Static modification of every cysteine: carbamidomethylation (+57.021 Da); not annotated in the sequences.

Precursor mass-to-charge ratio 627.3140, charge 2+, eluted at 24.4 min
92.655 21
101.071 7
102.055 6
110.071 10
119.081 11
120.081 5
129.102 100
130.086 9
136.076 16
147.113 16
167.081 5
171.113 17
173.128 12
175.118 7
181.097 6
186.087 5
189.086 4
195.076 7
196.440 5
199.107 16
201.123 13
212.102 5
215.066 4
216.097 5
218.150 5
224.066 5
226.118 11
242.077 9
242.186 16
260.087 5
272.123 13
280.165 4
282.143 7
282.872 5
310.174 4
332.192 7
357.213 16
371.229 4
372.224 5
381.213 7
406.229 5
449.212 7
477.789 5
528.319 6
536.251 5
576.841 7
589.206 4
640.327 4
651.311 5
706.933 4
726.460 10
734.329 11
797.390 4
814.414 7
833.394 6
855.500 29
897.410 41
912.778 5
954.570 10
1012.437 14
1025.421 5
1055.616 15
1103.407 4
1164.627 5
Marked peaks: 129.102 = y1-H2O; 897.410 = y8; 242.186 = b2; 357.213 = b3; 147.113 = y1; 1012.437 = y9; 201.123 = y2-NH3; 130.086 = y1-NH3; 449.212 = y8 2+; 406.229 = y4; 120.081 = immonium F; 218.150 = y2; 640.327 = y6
Best match: LKDPCSFSTAK
Match probability: 99%
Chemical formula: C54H88N14O18S
Mass error: +1.0 ppm
Share of listed intensity explained: 39%
Cleavages seen: 6 of 10
Protein: VWFD domain-containing protein (A0A671WTC0)
Observed mass: 1252.613 Da
Residues whose order the peaks leave open: L1-K2, P4-C5, S6-F7, S8-T9
Likely also present: TPTVEVVRPQK, 2+, precursor 627.37. Ions: 199.107 = b2; 372.224 = y3; 726.460 = y6; 855.500 = y7; 954.570 = y8; 1055.616 = y9

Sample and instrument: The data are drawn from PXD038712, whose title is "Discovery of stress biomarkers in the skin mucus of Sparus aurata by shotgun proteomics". The sample comes from Sparus aurata. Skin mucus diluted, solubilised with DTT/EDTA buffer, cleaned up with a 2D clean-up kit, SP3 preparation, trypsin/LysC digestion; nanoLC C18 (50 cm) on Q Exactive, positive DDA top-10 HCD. Sample conditions: material: skin mucus; treatment: hypoxia. Proteins were digested with trypsin. Acquisition was done on Q Exactive.